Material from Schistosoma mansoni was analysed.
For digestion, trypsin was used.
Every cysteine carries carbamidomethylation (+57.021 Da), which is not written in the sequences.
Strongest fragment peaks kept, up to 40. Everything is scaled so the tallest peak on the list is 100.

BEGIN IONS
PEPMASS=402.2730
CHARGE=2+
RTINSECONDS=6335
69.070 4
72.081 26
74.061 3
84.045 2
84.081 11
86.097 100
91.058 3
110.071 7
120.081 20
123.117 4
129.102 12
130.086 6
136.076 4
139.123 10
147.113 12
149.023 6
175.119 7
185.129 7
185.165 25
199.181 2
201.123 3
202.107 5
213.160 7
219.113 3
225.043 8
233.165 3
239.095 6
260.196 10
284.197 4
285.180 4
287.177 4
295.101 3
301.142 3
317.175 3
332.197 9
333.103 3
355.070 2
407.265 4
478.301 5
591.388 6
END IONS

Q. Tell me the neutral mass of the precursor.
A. Neutral mass: 802.531 Da; formula: (m/z − 1.00728) × 2.

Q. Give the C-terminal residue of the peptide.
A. Residue: lysine (K).

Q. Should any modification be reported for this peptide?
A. Modifications to report: none.

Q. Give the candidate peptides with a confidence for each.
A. IVIAFLK
Certainty: confident

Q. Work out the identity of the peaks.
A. 147.113: y1, 260.196: y2, 407.265: y3, 478.301: y4, 591.388: y5, 213.160: b2, 129.102: y1-H2O, 130.086: y1-NH3, 185.165: a2, 185.129: int. IA, 219.113: int. AF, 284.197: int. VIA, 332.197: int. IAF, 72.081: imm(V), 84.081: imm(K-NH3), 86.097: imm(L/I), 120.081: imm(F)